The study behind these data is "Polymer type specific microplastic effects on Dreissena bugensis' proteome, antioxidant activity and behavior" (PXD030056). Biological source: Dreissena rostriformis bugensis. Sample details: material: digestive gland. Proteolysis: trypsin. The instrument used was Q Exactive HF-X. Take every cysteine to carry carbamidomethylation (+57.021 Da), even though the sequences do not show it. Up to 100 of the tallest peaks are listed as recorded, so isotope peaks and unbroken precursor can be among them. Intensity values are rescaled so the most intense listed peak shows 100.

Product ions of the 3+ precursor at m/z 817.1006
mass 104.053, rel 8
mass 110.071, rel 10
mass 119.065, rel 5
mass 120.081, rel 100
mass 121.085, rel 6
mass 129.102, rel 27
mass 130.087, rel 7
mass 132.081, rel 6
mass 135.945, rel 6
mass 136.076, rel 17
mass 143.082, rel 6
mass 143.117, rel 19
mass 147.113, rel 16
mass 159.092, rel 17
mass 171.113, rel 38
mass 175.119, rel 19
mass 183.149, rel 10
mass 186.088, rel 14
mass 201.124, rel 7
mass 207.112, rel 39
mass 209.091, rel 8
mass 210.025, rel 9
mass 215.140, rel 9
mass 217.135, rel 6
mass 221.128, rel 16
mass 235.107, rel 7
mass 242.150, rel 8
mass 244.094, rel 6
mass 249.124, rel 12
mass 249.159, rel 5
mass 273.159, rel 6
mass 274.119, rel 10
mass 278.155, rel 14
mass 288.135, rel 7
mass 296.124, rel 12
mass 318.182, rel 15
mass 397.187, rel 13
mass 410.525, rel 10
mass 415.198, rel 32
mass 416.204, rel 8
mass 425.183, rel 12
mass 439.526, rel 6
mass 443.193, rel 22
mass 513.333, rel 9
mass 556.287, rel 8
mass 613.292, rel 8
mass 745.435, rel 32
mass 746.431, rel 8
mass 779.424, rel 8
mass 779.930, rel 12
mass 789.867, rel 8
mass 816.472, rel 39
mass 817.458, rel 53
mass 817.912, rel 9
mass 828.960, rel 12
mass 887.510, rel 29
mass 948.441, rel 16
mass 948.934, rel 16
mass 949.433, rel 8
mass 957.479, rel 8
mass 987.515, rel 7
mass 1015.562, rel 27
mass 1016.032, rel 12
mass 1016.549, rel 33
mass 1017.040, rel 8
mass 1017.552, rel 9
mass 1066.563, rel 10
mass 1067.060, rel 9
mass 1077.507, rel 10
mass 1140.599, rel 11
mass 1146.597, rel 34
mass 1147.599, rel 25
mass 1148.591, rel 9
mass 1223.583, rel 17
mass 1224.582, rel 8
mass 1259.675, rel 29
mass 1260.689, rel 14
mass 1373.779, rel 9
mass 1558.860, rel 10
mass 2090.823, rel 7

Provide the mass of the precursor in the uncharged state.
2448.280 Da, where the mass equals 3 times (m/z − 1.00728).

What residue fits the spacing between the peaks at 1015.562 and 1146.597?
The step is 131.035; methionine (M) has residue mass 131.040 and matches it.

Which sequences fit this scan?
  VAFTGSTEVGQIIMQAAGASNLKR (firm, 99%)

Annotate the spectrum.
y_1 +R 175.119; y_7 745.435; y_9 +AA 887.510; y_10 +Q 1015.562; y_11 +M 1146.597; y_12 +I 1259.675; y_15 2+ +GQI 779.424; y_16 2+ +V 828.960; y_19 2+ +STE 987.515; y_20 2+ +G 1016.032; y_21 2+ +T 1066.563; b_2 +VA 171.113; b_3 +F 318.182; b_11 1077.507; a_2 143.117; int(AA) 143.082; int(GQ) 186.088; int(FT-CO) 221.128; int(QI) 242.150; int(FT) 249.124; imm(M) 104.053; imm(F) 120.081; imm(F) iso1 121.085; y_7 iso1 746.431; y_15 2+ iso1 779.930; y_21 2+ iso1 1067.060; y_11 iso1 1147.599; y_12 iso1 1260.689

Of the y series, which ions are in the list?
y1, y7, y9, y10, y11, y12, y15, y16, y19, y20 and y21.

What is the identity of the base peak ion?
That peak, m/z 120.081, is imm(F): the immonium ion of phenylalanine.